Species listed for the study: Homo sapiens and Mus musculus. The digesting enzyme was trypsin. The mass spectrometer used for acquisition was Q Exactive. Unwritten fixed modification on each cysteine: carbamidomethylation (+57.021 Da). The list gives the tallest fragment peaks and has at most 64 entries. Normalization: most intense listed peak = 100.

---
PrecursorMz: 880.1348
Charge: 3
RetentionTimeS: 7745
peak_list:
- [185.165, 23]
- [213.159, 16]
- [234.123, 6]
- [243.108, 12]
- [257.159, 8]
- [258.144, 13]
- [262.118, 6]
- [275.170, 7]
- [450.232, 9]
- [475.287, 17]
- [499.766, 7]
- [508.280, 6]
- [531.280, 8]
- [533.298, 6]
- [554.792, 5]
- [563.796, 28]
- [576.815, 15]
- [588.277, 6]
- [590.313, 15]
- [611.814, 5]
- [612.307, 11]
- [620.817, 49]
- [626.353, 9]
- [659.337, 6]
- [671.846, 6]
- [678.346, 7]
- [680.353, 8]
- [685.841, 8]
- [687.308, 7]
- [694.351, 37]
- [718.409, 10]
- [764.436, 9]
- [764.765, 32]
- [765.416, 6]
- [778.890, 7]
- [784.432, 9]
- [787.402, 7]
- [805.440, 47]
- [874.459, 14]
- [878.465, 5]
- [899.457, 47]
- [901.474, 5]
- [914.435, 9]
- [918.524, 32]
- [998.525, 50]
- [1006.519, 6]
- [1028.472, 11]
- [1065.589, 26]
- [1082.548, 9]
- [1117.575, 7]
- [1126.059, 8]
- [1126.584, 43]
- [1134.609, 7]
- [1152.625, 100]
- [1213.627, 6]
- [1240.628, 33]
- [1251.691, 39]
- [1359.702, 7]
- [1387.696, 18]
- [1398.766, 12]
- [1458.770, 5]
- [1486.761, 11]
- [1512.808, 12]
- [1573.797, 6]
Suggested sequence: LVTQRDADVQNFVSFISKDSIQK
Est. probability: 0.99
Chemical formula: C116H188N32O38 | Monoisotopic mass: 2637.3762 Da | Share of listed intensity explained: 85% | Cleavages seen: 15 of 22 | Source protein: Enoyl-CoA delta isomerase 1, mitochondrial (ECI1, P42126) | Protein's organism: Homo sapiens | Precursor neutral mass: 2637.383 Da | Order taken from the database: L1-V2, T3-A7, S20-I21, Q22-K23
Annotation: 185.165 a2, 213.159 b2, 234.123 NF-CO internal, 243.108 QN internal, 257.159 y2-H2O, 258.144 y2-NH3, 262.118 NF internal, 275.170 y2, 450.232 b8^2+, 475.287 y4, 499.766 b9^2+, 533.298 y9^2+, 554.792 b10-H2O^2+, 563.796 b10^2+, 576.815 y10^2+, 590.313 y5, 611.814 b11-H2O^2+, 612.307 b11-NH3^2+, 620.817 b11^2+, 626.353 y11^2+, 685.841 b12-NH3^2+, 694.351 b12^2+, 718.409 y6, 778.890 b14-NH3^2+, 784.432 b7, 787.402 b14^2+, 805.440 y7, 874.459 precursor-NH3^3+, 899.457 b8, 918.524 y8, 998.525 b9, 1065.589 y9, 1082.548 b19^2+, 1126.584 b10, 1134.609 y10-H2O, 1152.625 y10, 1213.627 y21^2+, 1240.628 b11, 1251.691 y11, 1359.702 a12, 1387.696 b12, 1398.766 y12, 1458.770 a13, 1486.761 b13, 1512.808 y13, 1573.797 b14